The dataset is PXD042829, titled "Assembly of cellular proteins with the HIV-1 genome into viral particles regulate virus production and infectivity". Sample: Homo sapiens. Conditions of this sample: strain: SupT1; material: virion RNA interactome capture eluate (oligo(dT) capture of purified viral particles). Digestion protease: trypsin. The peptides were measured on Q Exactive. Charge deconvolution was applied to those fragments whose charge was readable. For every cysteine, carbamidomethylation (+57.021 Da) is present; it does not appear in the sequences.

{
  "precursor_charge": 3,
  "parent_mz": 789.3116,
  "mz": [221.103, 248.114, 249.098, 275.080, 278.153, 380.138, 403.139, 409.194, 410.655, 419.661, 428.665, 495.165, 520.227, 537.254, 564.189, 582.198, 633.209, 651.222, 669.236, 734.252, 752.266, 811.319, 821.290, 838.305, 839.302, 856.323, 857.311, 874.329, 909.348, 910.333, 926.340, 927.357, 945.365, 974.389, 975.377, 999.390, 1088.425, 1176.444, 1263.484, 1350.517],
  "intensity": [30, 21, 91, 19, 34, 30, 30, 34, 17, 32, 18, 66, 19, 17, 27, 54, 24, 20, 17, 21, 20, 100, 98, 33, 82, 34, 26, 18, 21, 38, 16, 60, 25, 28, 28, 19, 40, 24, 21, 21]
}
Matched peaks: 248.11 (b2-H2O) | 249.10 (b2-NH3) | 275.08 (int(CN)) | 278.15 (y2) | 380.14 (b3-NH3) | 403.14 (int(CNQ)) | 409.19 (y3) | 428.67 (b8-H2O^2) | 495.17 (b4-NH3) | 520.23 (y4-NH3) | 537.25 (y4) | 582.20 (b5-NH3) | 669.24 (b6-NH3) | 811.32 (y6) | 856.32 (b8-H2O) | 857.31 (b8-NH3) | 874.33 (b8) | 927.36 (b9-H2O) | 945.37 (b9) | 974.39 (y7) | 999.39 (b10-NH3) | 1176.44 (y9) | 1263.48 (y10) | 1350.52 (y11)
Candidate peptides:
1. QHMDSSTSAASSSN[+0.9840]YCNQMMK (medium)